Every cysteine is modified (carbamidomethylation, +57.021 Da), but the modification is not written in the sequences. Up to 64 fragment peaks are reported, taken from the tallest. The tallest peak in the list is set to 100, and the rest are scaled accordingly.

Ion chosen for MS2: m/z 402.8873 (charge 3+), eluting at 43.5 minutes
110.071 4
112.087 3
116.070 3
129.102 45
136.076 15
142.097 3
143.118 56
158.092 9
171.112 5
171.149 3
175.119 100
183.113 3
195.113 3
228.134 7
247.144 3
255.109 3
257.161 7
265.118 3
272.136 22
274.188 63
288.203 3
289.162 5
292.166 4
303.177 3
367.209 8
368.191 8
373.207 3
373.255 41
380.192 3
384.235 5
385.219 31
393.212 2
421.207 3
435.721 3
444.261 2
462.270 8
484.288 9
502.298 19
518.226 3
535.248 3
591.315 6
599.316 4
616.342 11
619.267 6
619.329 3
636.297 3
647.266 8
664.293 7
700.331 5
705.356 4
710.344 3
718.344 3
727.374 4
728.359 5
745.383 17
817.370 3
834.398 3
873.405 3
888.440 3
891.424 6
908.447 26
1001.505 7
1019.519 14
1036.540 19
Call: GIKYENEVVR, probability 0.99
Modified residues: none; Calculated monoisotopic mass: 1205.6404 Da; Precursor error: -0.3 ppm; Explained intensity: 67%; Precursor neutral mass: 1205.640 Da; Residues whose order the peaks leave open: G1-I2
Annotated peaks: immonium R-NH3 at 112.087, immonium Y at 136.076, a2 at 143.118, y1-NH3 at 158.092, b2 at 171.112, y1 at 175.119, y2-NH3 at 257.161, y2 at 274.188, internal KY at 292.166, y3 at 373.255, internal KYE at 421.207, b4-H2O at 444.261, b4 at 462.270, y4-H2O at 484.288, y4 at 502.298, internal KYEN at 535.248, b5 at 591.315, y5-NH3 at 599.316, y5 at 616.342, b6 at 705.356, y6-H2O at 727.374, y6-NH3 at 728.359, y6 at 745.383, b7-NH3 at 817.370, b7 at 834.398, y7-NH3 at 891.424, y7 at 908.447, y8-NH3 at 1019.519, y8 at 1036.540

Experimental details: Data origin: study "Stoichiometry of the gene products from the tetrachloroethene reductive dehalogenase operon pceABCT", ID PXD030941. Sonication lysis, ultracentrifugation into soluble and membrane fractions, RapiGest, reduction/alkylation, Trypsin/LysC digestion, C18 stage tip; nanoLC C18 150 min gradient on Orbitrap Exploris 480, DDA top10 HCD. The sample was digested using trypsin. Mass spectrometer: Orbitrap Exploris 480.